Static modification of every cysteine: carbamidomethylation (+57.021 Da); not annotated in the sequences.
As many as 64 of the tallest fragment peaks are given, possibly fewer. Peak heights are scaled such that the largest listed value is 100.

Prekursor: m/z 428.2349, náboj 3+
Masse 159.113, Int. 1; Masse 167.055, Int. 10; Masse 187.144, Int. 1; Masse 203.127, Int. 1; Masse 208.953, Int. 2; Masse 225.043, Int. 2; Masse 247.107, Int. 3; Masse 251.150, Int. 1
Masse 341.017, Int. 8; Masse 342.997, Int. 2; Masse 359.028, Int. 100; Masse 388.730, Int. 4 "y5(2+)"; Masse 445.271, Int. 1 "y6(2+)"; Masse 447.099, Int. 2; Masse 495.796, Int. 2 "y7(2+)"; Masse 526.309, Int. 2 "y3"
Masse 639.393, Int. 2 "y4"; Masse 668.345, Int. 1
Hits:
#1 EYTIHLHK[hydroxyisobutyryl]R (prob. 0.35)
#2 none of these (prob. 0.65)
Measured neutral mass: 1281.683 Da

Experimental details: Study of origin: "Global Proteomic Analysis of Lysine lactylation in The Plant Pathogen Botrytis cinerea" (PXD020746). Sample details: organism: Botrytis cinerea; strain: B05.10; material: mycelium; genotype: wild type; medium: YEPD; extract: anti-lactyllysine enriched tryptic peptides. Peptides were produced with trypsin as the protease. Mass spectrometer: Q Exactive HF. Fragmentation method: HCD.